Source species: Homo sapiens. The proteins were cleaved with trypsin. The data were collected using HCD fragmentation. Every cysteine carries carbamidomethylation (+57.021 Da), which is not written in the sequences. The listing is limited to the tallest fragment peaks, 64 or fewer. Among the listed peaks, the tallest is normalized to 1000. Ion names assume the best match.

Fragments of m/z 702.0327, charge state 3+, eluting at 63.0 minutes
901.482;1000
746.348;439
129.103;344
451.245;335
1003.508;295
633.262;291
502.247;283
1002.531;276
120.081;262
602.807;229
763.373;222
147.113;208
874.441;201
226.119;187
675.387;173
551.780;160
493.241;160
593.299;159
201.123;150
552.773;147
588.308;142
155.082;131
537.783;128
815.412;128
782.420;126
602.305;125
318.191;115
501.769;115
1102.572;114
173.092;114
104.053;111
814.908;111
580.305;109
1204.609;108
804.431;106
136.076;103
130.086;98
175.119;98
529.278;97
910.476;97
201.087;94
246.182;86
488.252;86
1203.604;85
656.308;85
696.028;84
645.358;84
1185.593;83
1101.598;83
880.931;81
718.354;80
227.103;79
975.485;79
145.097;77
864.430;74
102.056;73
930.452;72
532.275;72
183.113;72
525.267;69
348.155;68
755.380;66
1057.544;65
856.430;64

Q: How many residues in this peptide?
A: Residues: 18.

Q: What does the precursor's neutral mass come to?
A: Taking the proton mass 1.00728 off the m/z and then multiplying by 3 gives 2103.076 Da.

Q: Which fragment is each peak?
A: 147.11 y(1) +K | 246.18 y(2) +V | 675.39 y(6) | 804.43 y(7) +E | 901.48 y(8) +P | 451.25 y(8)^2 | 1002.53 y(9) +T | 501.77 y(9)^2 | 1101.60 y(10) +V | 633.26 b(5) | 746.35 b(6) +L | 874.44 b(7) +K | 502.25 b(8)^2 +E | 551.78 b(9)^2 +V | 1203.60 b(10) +T | 602.31 b(10)^2 | 864.43 b(15)^2 | 129.10 y(1)-H2O | 130.09 y(1)-NH3 | 488.25 y(4)-NH3 | 856.43 b(7)-H2O | 493.24 b(8)-H2O^2 | 1185.59 b(10)-H2O | 593.30 b(10)-H2O^2 | 718.35 a(6) | 696.03 prec-H2O^3 | 183.11 internal VT-H2O | 201.12 internal VT | 227.10 internal PE | 525.27 internal PEGLQ | 656.31 internal PEGLQM | 102.06 imm E | 104.05 imm M | 136.08 imm Y | 1204.61 b(10) 13C

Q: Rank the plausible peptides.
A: [Gln->pyro-Glu]-QSYRDLKEVTPEGLQMVK [99%]

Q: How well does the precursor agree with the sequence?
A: Calculation gives m/z 702.0296, hence an error of +4.4 ppm.

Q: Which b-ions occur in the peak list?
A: b5, b6, b7, b8, b9, b10 and b15.

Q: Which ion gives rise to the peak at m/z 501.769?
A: What appears at m/z 501.769 is y(9)^2, namely the last 9 residues (TPEGLQMVK), charge 2+.

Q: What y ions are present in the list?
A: y1, y2, y6, y7, y8, y9 and y10.